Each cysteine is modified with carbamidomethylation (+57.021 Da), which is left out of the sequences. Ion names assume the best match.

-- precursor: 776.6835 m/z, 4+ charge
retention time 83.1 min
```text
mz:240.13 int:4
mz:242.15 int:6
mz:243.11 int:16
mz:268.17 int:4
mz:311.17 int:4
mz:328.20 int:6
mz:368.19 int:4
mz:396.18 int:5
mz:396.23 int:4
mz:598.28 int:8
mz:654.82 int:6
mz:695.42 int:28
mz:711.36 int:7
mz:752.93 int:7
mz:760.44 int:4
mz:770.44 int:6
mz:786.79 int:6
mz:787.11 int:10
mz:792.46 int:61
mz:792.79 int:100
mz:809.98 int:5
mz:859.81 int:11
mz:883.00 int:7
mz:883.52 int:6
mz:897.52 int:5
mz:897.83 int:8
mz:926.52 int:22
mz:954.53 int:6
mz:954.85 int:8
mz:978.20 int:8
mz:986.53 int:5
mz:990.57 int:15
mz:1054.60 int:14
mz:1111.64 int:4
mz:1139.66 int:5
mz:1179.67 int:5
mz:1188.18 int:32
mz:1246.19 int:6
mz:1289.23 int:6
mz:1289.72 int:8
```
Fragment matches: 242.15 is b_3 | 243.11 is int AGN | 268.17 is int PGL | 695.42 is y_13(2+) | 752.93 is y_14(2+) | 792.46 is y_22(3+) | 792.79 is y_22(3+) iso1 | 859.81 is y_24(3+) | 883.00 is y_16(2+) | 897.52 is y_25(3+) | 926.52 is y_17(2+) | 954.53 is y_27(3+) | 978.20 is y_28(3+) | 990.57 is y_18(2+) | 1054.60 is y_19(2+) | 1139.66 is y_21(2+) | 1179.67 is y_22-NH3(2+) | 1188.18 is y_22(2+) | 1289.23 is y_24(2+)
Likeliest peptide: AVAGNISDPGLQKSFLDSGYRILGAVAKVR selected as M+1
Confidence: very likely
Modified residues: none
Formula: C138H228N40O41
Calculated mass: 3101.6986 Da
Share of listed intensity explained: 74%
Bonds covered: 12 of 29
Protein's organism: Homo sapiens
Measured neutral mass: 3102.705 Da (M+1 peak)
Order not fixed by the main ion series: A1-V2, G4-N5, S7-D8, G10-L11, F15-L16, S18-R30

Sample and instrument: Origin (species): Homo sapiens. Sample conditions: clinical group: rheumatoid arthritis; material: CD14+ monocytes; method: LC-MS/MS Q Exactive. enzyme=trypsin. The peptide ions were fragmented by HCD.